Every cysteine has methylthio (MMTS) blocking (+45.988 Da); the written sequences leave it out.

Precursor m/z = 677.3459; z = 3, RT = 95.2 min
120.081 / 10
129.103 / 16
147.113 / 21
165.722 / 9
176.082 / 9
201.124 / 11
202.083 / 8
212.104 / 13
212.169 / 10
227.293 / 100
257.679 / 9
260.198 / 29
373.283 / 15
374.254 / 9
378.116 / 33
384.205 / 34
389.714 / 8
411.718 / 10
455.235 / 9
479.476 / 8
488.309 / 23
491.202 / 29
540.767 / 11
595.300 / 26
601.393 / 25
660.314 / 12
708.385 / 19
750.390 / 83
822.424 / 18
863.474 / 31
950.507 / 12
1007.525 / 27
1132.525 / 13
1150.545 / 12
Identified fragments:
y(1)	147.11
y(2)	260.20
y(3)	373.28
y(4)	488.31
y(5)	601.39
y(6)	750.39
y(7)	863.47
y(8)	950.51
y(9)	1007.53
b(3)	384.21
b(5)	595.30
b(6)	708.39
b(7)	822.42
b(7)^2	411.72
b(8)^2	455.24
b(10)^2	540.77
y(1)-H2O	129.10
internal SI	201.12
internal NS	202.08
internal PN	212.10
internal CLD	378.12
internal ICLD	491.20
imm F	120.08
Best hit: VFHPNINSNGSICLDILK
Reliability: secure, 99%
Formula: C89H144N24O26S2 | Monoisotopic mass: 2029.0125 Da | Matched intensity: 72% | Bond coverage: 14 of 17 | Measured neutral mass: 2029.016 Da | Stretches of unproven order: V1-H3, P4-N5

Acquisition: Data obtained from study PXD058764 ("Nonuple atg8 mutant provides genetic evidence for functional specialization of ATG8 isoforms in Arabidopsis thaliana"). Species of origin: Arabidopsis thaliana. Protease: trypsin. Spectra were recorded on Orbitrap Exploris 480 using HCD fragmentation.